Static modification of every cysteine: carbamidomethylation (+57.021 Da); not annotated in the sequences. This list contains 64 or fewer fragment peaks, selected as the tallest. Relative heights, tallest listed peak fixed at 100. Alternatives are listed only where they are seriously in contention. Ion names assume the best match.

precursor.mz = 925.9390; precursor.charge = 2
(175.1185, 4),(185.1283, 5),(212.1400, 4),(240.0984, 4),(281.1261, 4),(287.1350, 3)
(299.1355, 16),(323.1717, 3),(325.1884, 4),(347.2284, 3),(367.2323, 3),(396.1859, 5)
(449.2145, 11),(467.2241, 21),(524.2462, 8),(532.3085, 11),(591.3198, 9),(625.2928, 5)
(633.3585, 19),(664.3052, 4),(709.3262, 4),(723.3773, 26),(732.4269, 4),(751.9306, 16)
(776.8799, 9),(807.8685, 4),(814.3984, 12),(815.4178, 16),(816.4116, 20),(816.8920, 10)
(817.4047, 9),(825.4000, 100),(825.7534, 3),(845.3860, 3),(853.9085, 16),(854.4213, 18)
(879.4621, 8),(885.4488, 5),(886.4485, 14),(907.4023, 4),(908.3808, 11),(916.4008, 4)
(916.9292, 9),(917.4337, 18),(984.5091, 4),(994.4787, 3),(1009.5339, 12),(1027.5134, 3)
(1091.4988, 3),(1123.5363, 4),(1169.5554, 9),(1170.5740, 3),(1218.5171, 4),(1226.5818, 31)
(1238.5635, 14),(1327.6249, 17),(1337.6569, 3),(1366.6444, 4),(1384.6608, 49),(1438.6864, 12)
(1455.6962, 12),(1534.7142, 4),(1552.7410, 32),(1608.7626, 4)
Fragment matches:
ion	m/z
y3	347.2284
y5	532.3085
y6	633.3585
y7	732.4269
y10	1009.5339
y11	1169.5554
y12	1226.5818
y13	1327.6249
y14	1384.6608
y15	1455.6962
y16	1552.7410
y16++	776.8799
y17++	825.4000
y18++	853.9085
b4	299.1355
b5	396.1859
b6	467.2241
b7	524.2462
b8	625.2928
b14	1218.5171
y14-H2O	1366.6444
y15-NH3	1438.6864
y16-H2O	1534.7142
y17-NH3++	816.8920
y18-NH3++	845.3860
b4-H2O	281.1261
b6-H2O	449.2145
b9-H2O	664.3052
precursor-H2O++	916.9292
precursor-NH3++	917.4337
TGQ internal	287.1350
GPPA internal	323.1717
Best candidate: SGGPPAGTGCGGYVTGQTVK (secure)
Mass error: +0.3 ppm
Matched intensity: 66%
Bond coverage: 13 of 19
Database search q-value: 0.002

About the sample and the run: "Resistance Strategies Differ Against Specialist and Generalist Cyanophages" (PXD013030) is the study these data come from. The sample: organism: Synechococcus; treatment: cyanophage infection. Digestion of the proteins employed trypsin. Instrument used: Q Exactive. Fragmentation used: HCD.